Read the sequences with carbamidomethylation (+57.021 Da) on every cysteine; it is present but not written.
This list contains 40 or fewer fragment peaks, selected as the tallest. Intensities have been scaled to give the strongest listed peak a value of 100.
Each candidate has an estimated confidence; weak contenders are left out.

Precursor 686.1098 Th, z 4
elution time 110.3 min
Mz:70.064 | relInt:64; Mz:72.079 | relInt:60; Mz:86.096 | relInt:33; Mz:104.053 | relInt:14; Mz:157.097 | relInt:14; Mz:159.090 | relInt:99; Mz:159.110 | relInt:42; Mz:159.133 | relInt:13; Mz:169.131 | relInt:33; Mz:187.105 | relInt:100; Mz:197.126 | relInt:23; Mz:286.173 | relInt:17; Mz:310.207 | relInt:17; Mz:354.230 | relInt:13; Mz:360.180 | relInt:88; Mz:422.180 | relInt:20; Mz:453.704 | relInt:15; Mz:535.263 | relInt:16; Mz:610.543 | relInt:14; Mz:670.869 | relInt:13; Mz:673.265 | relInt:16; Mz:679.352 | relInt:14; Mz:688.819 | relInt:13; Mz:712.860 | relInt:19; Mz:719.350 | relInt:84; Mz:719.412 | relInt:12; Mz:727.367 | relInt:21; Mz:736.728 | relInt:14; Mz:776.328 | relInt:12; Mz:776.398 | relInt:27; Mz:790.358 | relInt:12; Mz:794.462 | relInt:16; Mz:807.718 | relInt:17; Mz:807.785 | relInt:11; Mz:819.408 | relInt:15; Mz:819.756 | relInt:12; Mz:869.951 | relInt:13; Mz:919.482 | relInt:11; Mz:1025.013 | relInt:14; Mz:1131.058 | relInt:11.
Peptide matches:
* SVVPVLYDWLSNHNLVWPSLSCR | 0.60
* anything else | 0.40
Measured neutral mass: 2740.410 Da
Assignments: 70.064 Imm-P, 72.079 Imm-V, 86.096 Imm-L/I, 159.090 Imm-W, 159.110 a2+, 169.131 VP-CO internal, 187.105 b2+, 197.126 VP internal, 286.173 b3+, 360.180 y6++, 422.180 y3+, 535.263 y4+, 719.350 y6+, 819.408 y20+++

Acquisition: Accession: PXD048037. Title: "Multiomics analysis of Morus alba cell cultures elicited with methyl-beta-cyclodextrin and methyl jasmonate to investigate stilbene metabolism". The biological source of the sample is Morus alba. The sample: material: suspension culture cells; extract: total protein, phenol extraction, tryptic digest; time: 24 h. Digestion of the proteins employed trypsin. Spectra were acquired by CID fragmentation; the instrument was 6550 iFunnel Q-TOF LC/MS.